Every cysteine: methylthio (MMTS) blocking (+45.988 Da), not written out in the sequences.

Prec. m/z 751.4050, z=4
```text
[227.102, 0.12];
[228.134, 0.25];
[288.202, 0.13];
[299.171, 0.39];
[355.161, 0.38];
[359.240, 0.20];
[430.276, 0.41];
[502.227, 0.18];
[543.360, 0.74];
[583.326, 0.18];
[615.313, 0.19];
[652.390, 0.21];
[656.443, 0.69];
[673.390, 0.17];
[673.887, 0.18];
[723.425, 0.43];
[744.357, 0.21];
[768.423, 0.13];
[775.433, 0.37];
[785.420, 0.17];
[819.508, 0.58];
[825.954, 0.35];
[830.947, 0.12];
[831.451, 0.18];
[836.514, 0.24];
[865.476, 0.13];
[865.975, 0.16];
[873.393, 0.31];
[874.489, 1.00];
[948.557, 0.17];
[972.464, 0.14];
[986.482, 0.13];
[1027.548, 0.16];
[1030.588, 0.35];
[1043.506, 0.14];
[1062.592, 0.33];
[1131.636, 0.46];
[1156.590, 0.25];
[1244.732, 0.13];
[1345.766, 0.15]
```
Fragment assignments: 874.489 -> y16++; 1131.636 -> y10+; 723.425 -> y6+; 355.161 -> internal-PEQ; 775.433 -> y14++; 825.954 -> y15++; 1030.588 -> y9+; 228.134 -> internal-LN; 1156.590 -> b10+; 836.514 -> y7+; 652.390 -> y5+; 744.357 -> internal-PEQFLE; 615.313 -> internal-PEQFL; 502.227 -> internal-PEQF; 673.887 -> y12++ iso1; 583.326 -> y16+++; 673.390 -> y12++; 785.420 -> b7+; 865.975 -> y16-NH3++; 1027.548 -> b9+; 1345.766 -> y12+; 865.476 -> y16-H2O++; 1244.732 -> y11+; 288.202 -> y2+; 227.102 -> internal-PE
Best match: AVLPEQFLEEVPTGFTITGHIAHLNLR
Confidence: 99%
Modifications: none | Theoretical neutral mass: 3001.6025 Da | Explained intensity: 58% | Cleavages seen: 14 of 26 | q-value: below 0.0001 | Source protein: tRNA (guanine(37)-N(1))-methyltransferase (TRM5, P38793) | Protein's organism: Saccharomyces cerevisiae | Stretches of unproven order: A1-F7, L8-E9, G14-F15, G19-H20, H23-N25, L26-R27

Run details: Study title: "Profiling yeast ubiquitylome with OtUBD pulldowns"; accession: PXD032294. The sample under study is from Saccharomyces cerevisiae. Conditions of this sample: material: whole cell lysate, affinity pulldown eluate; medium: YPD; time: mid-exponential phase. enzyme=trypsin. The instrument was Q Exactive.